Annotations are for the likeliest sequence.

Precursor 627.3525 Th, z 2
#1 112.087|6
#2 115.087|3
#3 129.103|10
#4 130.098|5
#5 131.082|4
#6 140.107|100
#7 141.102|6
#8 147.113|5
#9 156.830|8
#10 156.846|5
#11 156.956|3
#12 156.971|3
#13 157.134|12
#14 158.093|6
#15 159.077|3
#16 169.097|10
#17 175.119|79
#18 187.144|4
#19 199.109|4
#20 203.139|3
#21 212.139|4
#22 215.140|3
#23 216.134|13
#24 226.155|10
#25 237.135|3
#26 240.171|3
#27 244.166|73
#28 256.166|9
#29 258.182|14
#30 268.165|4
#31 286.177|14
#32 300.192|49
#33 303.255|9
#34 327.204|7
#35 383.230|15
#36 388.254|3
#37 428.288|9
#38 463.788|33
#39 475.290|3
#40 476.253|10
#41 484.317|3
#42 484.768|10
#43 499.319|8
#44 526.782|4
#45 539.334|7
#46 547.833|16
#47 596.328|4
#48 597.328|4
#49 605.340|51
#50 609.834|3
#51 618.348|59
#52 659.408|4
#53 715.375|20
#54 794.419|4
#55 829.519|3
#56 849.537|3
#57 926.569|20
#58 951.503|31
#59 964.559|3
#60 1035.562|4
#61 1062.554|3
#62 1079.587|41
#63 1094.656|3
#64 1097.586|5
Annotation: y1 = 175.12, y6 = 715.38, y8++ = 484.77, b2 = 286.18, b3 = 383.23, b4 = 539.33, b8 = 964.56, b9 = 1079.59, y1-NH3 = 158.09, y8-NH3 = 951.50, y8-NH3++ = 476.25, y9-NH3++ = 526.78, b2-H2O = 268.17, b9-NH3 = 1062.55, a1 = 157.13, a2 = 258.18, precursor-H2O++ = 618.35, immonium R-NH3 = 112.09
Best candidate: K(+56.03)TPRPQLSDR (confidence 90%)
Modified residues: propionylation on K1; Theoretical neutral mass: 1252.6888 Da; Intensity explained: 38%; Cleavages seen: 5 of 9; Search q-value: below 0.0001; Residues whose order the peaks leave open: K1-T2, P5-S8

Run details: The biological material was derived from Homo sapiens. Digest: trypsin. Spectra from Q Exactive HF, fragmentation method HCD.